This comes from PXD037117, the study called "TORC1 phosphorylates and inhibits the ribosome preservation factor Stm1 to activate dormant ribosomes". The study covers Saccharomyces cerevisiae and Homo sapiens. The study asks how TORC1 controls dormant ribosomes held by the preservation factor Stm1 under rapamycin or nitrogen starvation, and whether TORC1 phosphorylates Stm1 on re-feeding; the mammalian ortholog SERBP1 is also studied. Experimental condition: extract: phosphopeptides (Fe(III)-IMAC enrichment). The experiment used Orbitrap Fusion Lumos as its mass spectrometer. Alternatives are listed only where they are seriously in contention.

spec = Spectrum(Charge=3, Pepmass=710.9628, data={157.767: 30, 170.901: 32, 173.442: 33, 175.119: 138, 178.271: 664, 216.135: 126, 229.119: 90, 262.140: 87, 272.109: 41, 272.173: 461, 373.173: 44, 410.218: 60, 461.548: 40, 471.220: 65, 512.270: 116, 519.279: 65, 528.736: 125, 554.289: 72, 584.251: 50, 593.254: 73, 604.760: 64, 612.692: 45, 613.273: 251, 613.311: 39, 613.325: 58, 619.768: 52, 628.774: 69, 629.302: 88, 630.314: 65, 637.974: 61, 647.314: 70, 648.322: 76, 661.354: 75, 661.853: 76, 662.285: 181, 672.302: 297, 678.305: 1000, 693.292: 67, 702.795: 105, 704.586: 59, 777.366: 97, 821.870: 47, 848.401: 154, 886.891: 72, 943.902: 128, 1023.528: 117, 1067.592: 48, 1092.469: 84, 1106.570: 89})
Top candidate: ERDKEVS(ph)DDEAEEKEDK [0.99]
Molecular formula: C81H132N23O42P
Monoisotopic mass: 2129.8638 Da
Precursor mass error: +1.3 ppm
Bonds covered: 6 of 16
Precursor neutral mass: 2129.867 Da
Order taken from the database: E1-D8, D9-E10, K14-E15, D16-K17
Marked peaks: y2+ +DK = 262.140 | y4+ +KE = 519.279 | y5+ +E = 648.322 | y6+ +E = 777.366 | y7+ +A = 848.401 | y9+ +DE = 1092.469 | y3-H2O+ = 373.173 | y5-H2O+ = 630.314 | b8-H3PO4++ = 471.220 | b9-H3PO4++ = 528.736 | b10-H3PO4++ = 593.254 | b11-H3PO4++ = 628.774 | b12-H3PO4++ = 693.292 | b14-H3PO4++ = 821.870 | b16-H3PO4++ = 943.902 | prec-H3PO4+++ = 678.305